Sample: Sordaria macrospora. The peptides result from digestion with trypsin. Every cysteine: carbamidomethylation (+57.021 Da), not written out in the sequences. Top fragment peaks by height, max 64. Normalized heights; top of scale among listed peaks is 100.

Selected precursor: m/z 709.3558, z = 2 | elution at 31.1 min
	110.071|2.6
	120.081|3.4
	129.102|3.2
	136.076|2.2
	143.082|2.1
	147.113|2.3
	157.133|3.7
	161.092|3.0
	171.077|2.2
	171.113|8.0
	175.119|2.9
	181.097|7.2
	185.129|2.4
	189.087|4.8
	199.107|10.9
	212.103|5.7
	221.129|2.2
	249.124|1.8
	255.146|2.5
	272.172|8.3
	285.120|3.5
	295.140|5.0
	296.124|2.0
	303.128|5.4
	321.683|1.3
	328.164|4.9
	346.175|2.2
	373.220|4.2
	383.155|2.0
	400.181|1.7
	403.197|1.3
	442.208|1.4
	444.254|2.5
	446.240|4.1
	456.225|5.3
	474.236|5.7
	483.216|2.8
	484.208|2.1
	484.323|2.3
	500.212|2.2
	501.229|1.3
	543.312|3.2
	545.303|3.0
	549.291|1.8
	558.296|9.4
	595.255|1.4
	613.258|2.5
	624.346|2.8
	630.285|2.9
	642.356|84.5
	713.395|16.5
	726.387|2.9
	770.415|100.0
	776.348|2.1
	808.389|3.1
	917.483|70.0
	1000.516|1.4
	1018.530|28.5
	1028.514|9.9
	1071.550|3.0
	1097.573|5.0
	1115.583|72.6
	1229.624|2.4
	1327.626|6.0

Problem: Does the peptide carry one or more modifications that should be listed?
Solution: None.

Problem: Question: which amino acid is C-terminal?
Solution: R = arginine.

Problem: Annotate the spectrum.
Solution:
y8: 770.415
y6: 642.356
y11: 1115.583
y9: 917.483
y10: 1018.530
y7: 713.395
internal-PT: 199.107
y11^2: 558.296
y2: 272.172
internal-PT-CO: 171.113
internal-PT-H2O: 181.097
internal-PTFGA: 474.236
internal-NP: 212.103
b3: 303.128
y11-H2O: 1097.573
internal-PTF-H2O: 328.164
b2: 189.087
y3: 373.220
b3-H2O: 285.120
immonium F: 120.081
y5: 545.303
a2: 161.092
y1: 175.119
b6-H2O: 630.285
y6-H2O: 624.346
b5-H2O: 483.216
y4: 444.254
y2-NH3: 255.146
y12: 1229.624
b2-H2O: 171.077
internal-PTF: 346.175
internal-TF-CO: 221.129
b5-NH3: 484.208
b8: 776.348
b4-NH3: 383.155
internal-TF: 249.124
y11-H2O^2: 549.291
b4: 400.181
y10-H2O: 1000.516
internal-PTFG: 403.197
b5: 501.229

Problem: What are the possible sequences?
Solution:
1. TSNPTFGAPTATPR 0.99

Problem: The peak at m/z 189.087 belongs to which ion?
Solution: It is b2 at m/z 189.087: the first 2 residues (TS), charge 1+.